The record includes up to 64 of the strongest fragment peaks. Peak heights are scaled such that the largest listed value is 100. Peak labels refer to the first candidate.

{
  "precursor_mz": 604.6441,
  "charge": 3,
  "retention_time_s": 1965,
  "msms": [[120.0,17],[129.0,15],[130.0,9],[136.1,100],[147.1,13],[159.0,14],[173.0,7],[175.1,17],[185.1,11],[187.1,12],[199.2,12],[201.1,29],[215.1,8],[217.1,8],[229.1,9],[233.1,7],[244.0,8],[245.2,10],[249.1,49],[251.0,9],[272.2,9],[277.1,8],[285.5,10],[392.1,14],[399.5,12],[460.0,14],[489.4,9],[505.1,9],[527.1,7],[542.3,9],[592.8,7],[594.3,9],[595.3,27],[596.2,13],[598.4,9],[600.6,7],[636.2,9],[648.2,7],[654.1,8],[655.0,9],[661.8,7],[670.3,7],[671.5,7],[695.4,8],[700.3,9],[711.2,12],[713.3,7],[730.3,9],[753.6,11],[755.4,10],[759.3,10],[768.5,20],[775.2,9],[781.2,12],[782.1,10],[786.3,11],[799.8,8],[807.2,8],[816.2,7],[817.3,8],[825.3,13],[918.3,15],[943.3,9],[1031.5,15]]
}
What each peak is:
y1-H2O	129.0
imm(Y)	136.1
y1	147.1
imm(W)	159.0
a2	249.1
b2	277.1
b3	392.1
y7++	460.0
b4	505.1
y5	595.3
y5 13C	596.2
y10++	654.1
y11++	711.2
y12++	768.5
y6 or b6	781.2
y7	918.3
y8 or b8	1031.5
Sequence: YLDLYLIHWPMGYK
Match confidence: confident
PTMs: none
Elemental formula: C90H126N18O20S
Monoisotopic mass: 1810.9116 Da
Cleavages seen: 6 of 13
Source protein: Aldo-keto reductase 1B (Ar1, M9PF61)
Position in protein: 139-152
Taxon: Drosophila melanogaster
Neutral mass: 1810.910 Da
Order not shown by the fragments: Y1-L2, Y5-I7, H8-W9, P10-Y13

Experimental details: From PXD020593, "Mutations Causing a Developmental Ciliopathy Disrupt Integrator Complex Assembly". Species in the dataset: Drosophila melanogaster and Homo sapiens. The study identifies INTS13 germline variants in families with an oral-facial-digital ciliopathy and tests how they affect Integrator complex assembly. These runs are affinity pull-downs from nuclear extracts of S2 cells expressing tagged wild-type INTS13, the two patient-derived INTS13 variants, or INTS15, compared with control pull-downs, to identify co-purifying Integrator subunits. Recorded for this sample: strain: S2. For digestion, trypsin was used. Mass spectrometer: Orbitrap Fusion. The fragment scans are low resolution (about ±0.5 m/z).